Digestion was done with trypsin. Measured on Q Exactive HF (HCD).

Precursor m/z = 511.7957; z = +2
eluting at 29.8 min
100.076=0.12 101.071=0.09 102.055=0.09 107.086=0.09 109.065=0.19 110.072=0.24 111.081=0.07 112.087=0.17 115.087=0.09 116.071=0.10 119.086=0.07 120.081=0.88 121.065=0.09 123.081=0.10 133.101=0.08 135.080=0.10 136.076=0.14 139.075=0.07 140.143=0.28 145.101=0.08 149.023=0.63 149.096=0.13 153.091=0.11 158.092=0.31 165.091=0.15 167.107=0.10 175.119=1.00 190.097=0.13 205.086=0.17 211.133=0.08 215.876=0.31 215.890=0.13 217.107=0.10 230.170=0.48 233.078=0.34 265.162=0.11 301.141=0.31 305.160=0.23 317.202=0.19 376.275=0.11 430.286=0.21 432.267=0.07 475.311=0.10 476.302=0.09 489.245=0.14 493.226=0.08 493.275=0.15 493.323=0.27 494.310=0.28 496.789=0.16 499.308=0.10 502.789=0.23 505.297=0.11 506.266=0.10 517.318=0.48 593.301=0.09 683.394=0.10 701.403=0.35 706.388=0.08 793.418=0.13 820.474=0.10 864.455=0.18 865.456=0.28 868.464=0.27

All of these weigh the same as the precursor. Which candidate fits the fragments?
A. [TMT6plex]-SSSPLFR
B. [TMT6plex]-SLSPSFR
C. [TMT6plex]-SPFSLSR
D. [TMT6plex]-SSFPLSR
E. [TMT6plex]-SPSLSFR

Option B.

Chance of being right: 0.95
Fragment assignments:
175.119  y1
120.081  imm. F
517.318  b3
230.170  whole tag
701.403  b5
158.092  y1-NH3
305.160  y2-NH3
502.789  p-H2O²⁺
430.286  b2
317.202  b1
112.087  imm. R-NH3
489.245  y4-NH3
499.308  b3-H2O
683.394  b5-H2O
593.301  y5
706.388  y6